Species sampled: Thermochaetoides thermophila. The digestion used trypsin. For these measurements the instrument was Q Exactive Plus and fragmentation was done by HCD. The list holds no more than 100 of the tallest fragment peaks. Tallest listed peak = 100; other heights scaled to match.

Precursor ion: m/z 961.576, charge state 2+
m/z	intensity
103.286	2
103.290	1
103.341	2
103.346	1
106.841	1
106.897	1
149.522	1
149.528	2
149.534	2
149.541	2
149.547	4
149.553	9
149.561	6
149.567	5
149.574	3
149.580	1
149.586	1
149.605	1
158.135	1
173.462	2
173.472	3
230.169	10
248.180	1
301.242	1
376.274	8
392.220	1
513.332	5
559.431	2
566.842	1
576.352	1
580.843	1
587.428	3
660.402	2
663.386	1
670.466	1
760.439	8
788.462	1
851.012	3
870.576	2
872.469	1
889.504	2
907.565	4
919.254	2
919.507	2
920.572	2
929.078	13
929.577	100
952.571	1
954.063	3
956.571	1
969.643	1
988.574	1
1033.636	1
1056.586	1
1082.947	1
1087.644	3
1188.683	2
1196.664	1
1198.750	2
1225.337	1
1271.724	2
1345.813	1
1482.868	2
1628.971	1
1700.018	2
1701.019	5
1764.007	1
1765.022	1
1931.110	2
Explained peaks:
929.577	precursor-CH4SO++
230.169	whole tag
376.274	y1+
513.332	y2+
587.428	b1+
1087.644	y7+
660.402	y3+
889.504	y5+
559.431	a1+
1271.724	y9-CH4SO+
1198.750	b7-CH4SO+
1482.868	b9-CH4SO+
1188.683	y8+
870.576	b4-CH4SO+
988.574	y6+
952.571	precursor-H2O++
969.643	b5-CH4SO+
1345.813	b8-CH4SO+
1033.636	b5+
670.466	b2-CH4SO+
872.469	y5-NH3+
788.462	y4+
Top candidate: (tmt)-K(tmt)M(ox)TVVTQFHK(tmt)
Estimated confidence: 90%
Elemental formula: C79[13C]12H151N18[15N]3O21S; Intensity explained: 57%; Bond coverage: 9 of 9; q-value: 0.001; Protein match: Glucanase (CTHT_0031000, G0S477); Position in protein: 304-313; Taxon: Chaetomium thermophilum; Measured neutral mass: 1921.137 Da; Order taken from the database: none